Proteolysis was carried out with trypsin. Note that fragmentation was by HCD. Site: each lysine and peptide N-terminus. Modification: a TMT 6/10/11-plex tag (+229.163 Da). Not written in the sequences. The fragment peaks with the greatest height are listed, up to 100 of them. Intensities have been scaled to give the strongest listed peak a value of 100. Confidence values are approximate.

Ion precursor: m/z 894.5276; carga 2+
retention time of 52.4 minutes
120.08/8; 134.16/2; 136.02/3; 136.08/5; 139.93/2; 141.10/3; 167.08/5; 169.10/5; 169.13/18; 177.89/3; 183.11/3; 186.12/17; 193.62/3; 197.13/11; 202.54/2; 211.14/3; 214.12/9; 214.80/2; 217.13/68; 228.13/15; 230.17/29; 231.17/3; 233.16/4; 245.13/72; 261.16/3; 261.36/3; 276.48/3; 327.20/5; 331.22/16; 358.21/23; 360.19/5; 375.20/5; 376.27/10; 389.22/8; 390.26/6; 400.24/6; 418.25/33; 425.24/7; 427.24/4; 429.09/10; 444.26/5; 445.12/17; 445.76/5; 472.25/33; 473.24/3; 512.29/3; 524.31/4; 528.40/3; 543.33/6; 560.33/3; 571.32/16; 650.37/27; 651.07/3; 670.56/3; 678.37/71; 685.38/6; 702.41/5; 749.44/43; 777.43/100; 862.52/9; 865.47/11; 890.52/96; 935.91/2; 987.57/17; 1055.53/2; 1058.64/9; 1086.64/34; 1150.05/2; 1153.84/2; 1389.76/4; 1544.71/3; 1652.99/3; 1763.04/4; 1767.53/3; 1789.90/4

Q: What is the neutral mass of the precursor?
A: 1787.041 Da = 2 × (m/z − 1.00728).

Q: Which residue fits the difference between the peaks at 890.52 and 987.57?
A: Observed 97.05, residue mass 97.05, matched to proline (P).

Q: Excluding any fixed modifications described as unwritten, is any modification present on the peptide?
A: None.

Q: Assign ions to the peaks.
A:
ion	m/z
immonium F	120.08
immonium Y	136.08
internal PV-CO	169.13
internal NV-CO	186.12
internal PV	197.13
internal NV	214.12
internal PF-CO	217.13
internal LN	228.13
tag ion	230.17
y2	231.17
internal PF	245.13
y3-H2O	327.20
b1	331.22
internal PFL	358.21
internal PYV	360.19
internal FLN	375.20
a2	390.26
b2-H2O	400.24
b2	418.25
internal PFLN	472.25
internal PFLNV	571.32
a4	650.37
b4	678.37
y6	702.41
a5	749.44
b5	777.43
a6	862.52
b6	890.52
b7	987.57
a8	1058.64
b8	1086.64

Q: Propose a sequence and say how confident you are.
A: TSPYVLPVPFLNVL (fairly high)